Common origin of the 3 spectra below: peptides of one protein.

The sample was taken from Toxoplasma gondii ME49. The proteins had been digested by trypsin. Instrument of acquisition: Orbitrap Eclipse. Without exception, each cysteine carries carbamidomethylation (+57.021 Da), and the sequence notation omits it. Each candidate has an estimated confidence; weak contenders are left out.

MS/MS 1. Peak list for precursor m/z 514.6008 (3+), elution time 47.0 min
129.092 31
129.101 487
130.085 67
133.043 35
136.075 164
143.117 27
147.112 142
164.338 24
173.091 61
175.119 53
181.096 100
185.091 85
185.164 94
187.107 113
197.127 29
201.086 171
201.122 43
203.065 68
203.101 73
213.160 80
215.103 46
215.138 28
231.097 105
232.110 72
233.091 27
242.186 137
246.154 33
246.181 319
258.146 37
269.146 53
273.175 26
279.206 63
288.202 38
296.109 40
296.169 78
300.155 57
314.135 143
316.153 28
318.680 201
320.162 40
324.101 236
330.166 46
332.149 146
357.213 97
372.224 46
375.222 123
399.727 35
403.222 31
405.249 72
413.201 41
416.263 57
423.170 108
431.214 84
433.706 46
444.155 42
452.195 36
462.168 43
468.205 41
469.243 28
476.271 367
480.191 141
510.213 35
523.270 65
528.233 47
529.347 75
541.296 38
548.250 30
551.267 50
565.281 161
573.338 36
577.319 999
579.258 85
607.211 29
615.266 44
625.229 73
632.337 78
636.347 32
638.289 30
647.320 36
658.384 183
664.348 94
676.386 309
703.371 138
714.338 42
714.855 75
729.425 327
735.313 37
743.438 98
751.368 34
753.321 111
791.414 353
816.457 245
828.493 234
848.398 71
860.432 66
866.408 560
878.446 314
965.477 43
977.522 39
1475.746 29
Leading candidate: LKYCVSDVTTEVK 0.99
Ions assigned: [(129.101, "y1-H2O+"), (130.085, "y1-NH3+"), (133.043, "immonium C(cam)"), (136.075, "immonium Y"), (147.112, "y1+"), (185.091, "TT-H2O internal"), (187.107, "VS internal"), (201.122, "VT internal"), (203.065, "SD internal"), (203.101, "TT internal"), (215.103, "DV internal"), (231.097, "TE internal"), (242.186, "b2+"), (246.181, "y2+"), (324.101, "YC internal"), (330.166, "TEV internal"), (357.213, "y3-H2O+"), (375.222, "y3+"), (405.249, "b3+"), (423.170, "YCV internal"), (431.214, "y8-NH3++"), (433.706, "b7++"), (452.195, "KYC internal"), (462.168, "CVSD internal"), (476.271, "y4+"), (548.250, "b4-NH3+"), (551.267, "KYCV internal"), (565.281, "b4+"), (577.319, "y5+"), (647.320, "b5-NH3+"), (664.348, "b5+"), (676.386, "y6+"), (714.855, "y12++"), (791.414, "y7+"), (848.398, "b7-H2O+"), (860.432, "y8-H2O+"), (866.408, "b7+"), (878.446, "y8+"), (965.477, "b8+"), (977.522, "y9+")]
Further peaks fit a co-eluting peptide: VLLATDVAAR (2+, m/z 514.81): y1+ 175.119, b2+ 213.160, y2+ 246.154, y4+ 416.263, y6+ 632.337, y7+ 703.371, y8+ 816.457

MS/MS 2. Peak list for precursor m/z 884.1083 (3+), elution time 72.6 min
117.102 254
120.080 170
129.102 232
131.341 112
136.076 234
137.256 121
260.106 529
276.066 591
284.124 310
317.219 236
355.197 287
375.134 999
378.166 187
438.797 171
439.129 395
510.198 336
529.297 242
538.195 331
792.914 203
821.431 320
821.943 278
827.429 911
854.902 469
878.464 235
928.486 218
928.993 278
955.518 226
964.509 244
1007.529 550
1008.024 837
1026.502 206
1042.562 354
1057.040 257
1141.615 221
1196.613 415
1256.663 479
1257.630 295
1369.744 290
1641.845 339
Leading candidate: VCDYVSATIGSQIDVSKPSNPDAVK 0.99
Ions assigned: [(129.102, "y1-H2O+"), (136.076, "immonium Y"), (260.106, "b2+"), (276.066, "CD internal"), (284.124, "PDA internal"), (317.219, "y3+"), (375.134, "b3+"), (378.166, "DYV internal"), (439.129, "CDY internal"), (529.297, "y5+"), (538.195, "b4+"), (792.914, "y15++"), (821.431, "y16++"), (827.429, "y8+"), (928.486, "y18++"), (928.993, "y18++ M+1"), (955.518, "y9+"), (1007.529, "y20++"), (1008.024, "y20++ M+1"), (1042.562, "y10+"), (1141.615, "y11+"), (1256.663, "y12+"), (1369.744, "y13+"), (1641.845, "y16+")]

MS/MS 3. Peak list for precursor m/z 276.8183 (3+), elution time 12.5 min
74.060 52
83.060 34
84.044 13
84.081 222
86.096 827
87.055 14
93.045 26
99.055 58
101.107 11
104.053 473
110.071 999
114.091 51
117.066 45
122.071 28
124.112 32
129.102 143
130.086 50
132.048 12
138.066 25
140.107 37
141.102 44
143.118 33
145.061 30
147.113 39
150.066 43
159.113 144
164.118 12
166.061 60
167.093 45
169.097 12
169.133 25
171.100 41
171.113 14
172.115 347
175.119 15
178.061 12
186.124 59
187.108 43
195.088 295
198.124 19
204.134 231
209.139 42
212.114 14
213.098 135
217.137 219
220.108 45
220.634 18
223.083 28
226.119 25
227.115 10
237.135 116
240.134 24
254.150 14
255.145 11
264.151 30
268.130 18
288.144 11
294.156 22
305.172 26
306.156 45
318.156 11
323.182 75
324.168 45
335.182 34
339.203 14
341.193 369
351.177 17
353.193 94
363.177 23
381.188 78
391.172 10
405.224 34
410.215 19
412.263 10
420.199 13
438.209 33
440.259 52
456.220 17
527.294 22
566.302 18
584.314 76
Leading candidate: MIGSVHGK 0.99
Ions assigned: [(74.060, "y1++"), (84.081, "immonium K-NH3"), (86.096, "immonium L/I"), (101.107, "immonium K"), (104.053, "immonium M"), (110.071, "immonium H"), (117.066, "GS-CO internal"), (129.102, "y1-H2O+"), (130.086, "y1-NH3+"), (143.118, "IG-CO internal"), (145.061, "GS internal"), (147.113, "y1+"), (167.093, "HG-CO internal"), (171.100, "y3++"), (171.113, "IG internal"), (186.124, "y2-H2O+"), (187.108, "y2-NH3+"), (195.088, "HG internal"), (204.134, "y2+"), (209.139, "VH-CO internal"), (217.137, "a2+"), (220.634, "y4++"), (237.135, "VH internal"), (255.145, "y5-H2O++"), (264.151, "y5++"), (294.156, "VHG internal"), (323.182, "y3-H2O+"), (324.168, "y3-NH3+"), (341.193, "y3+"), (381.188, "GSVH internal"), (440.259, "y4+"), (527.294, "y5+"), (566.302, "y6-H2O+"), (584.314, "y6+")]

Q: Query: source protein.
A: Eukaryotic porin protein (TGME49_263300, A0A125YUK0).

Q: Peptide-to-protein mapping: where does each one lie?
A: LKYCVSDVTTEVK (56-68), MIGSVHGK (192-199), VCDYVSATIGSQIDVSKPSNPDAVK (257-281).

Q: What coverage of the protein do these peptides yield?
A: 16% (46 of 290 residues).